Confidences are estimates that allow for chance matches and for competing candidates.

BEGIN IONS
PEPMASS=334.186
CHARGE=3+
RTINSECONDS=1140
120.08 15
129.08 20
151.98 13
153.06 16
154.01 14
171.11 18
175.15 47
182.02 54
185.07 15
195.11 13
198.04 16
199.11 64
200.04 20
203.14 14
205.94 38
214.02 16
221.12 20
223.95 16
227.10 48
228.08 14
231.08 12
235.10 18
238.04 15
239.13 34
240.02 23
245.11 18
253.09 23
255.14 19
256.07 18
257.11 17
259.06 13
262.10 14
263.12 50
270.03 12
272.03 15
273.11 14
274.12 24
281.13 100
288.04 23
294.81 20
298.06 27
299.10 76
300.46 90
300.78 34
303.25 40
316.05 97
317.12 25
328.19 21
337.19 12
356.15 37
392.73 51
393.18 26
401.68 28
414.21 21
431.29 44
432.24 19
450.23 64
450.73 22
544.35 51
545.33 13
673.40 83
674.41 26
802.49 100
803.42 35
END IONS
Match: TPEELQKR
Estimated probability: 0.99
Chemical formula: C42H73N13O15
Matched intensity: 35%
Source protein: Small nuclear ribonucleoprotein Sm D2 (SNRPD2, P62316)
Residues: 12-19
Protein's organism: Homo sapiens
Observed mass: 999.536 Da
Peak annotations:
175.15  y1
303.25  y2
431.29  y3
544.35  y4
673.40  y5
337.19  y5++
802.49  y6
401.68  y6++
450.23  y7++
300.78  y7+++
199.11  b2
328.19  b3
171.11  a2
414.21  y3-NH3 or b7++
545.33  y4 iso1
674.41  y5 iso1
803.42  y6 iso1

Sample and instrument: Species sampled: Homo sapiens. The sample was digested using trypsin. Instrument: Orbitrap Fusion Lumos (fragmentation by HCD). The fragment scans are low resolution (about ±0.5 m/z).